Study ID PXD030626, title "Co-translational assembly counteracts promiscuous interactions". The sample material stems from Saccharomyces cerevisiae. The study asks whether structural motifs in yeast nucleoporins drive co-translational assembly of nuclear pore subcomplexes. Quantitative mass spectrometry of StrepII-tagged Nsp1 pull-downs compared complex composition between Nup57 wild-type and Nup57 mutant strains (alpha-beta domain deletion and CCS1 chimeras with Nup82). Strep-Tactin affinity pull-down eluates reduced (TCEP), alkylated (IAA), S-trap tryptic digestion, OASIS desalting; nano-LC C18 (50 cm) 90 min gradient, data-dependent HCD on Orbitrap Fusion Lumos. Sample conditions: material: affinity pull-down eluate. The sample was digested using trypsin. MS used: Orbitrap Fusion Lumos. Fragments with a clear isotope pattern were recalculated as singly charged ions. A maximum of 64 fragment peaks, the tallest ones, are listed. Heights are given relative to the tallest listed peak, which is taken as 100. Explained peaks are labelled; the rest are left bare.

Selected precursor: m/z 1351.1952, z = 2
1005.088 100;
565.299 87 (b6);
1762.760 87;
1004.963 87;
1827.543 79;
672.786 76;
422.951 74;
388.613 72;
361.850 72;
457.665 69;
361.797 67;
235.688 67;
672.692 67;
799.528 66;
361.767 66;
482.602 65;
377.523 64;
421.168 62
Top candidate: [Gln->pyro-Glu]-QVGPSIVSTLFNIYVVASDDHISTR, probability 60%
Measured neutral mass: 2700.376 Da